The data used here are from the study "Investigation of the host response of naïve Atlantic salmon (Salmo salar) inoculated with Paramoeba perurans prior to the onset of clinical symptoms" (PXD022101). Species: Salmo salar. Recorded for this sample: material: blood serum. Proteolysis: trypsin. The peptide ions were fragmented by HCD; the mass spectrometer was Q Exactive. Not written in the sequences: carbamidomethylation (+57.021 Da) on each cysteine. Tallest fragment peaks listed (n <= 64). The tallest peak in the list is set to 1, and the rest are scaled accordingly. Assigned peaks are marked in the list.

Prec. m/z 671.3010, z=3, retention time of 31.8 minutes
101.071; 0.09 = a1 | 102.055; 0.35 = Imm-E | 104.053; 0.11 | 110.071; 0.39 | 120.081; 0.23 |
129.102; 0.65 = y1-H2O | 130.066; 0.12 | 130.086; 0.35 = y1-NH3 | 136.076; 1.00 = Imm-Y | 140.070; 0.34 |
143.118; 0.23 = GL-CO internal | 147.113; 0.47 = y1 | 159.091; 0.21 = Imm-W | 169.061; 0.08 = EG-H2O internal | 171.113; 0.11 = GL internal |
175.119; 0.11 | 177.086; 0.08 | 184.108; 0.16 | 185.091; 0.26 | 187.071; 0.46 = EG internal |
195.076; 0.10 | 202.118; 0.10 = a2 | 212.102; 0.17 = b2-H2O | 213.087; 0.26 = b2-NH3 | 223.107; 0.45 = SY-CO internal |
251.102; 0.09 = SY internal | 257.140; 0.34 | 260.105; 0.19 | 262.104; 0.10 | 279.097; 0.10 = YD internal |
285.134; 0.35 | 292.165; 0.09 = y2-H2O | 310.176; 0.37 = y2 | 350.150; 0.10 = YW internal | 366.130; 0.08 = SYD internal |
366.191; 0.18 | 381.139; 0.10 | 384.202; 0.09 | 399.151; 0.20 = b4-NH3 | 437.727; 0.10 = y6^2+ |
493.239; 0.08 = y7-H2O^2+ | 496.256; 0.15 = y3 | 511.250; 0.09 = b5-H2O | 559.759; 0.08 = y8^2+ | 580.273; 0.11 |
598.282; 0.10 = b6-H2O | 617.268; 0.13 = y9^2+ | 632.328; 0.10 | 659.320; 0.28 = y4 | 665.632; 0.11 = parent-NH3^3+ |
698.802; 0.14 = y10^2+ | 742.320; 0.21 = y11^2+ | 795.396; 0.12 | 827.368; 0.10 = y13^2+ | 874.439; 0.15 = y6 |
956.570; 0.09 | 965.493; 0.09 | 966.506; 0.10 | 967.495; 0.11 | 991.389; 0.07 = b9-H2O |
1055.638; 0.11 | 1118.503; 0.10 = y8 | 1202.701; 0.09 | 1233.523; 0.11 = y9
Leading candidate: QTEGLSYDDESKYWYK
Confidence: 99%
Molecular formula: C91H126N20O32; Monoisotopic mass: 2010.8847 Da; Precursor mass error: -1.8 ppm; Explained intensity: 66%; Bonds covered: 10 of 15; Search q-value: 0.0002; Protein: ferroxidase (f5, A0A1S3NXF1); Protein positions: 1503-1518; Measured neutral mass: 2010.881 Da; Residues the ladder does not order: Q1-E3, G4-L5, D9-E10, S11-K12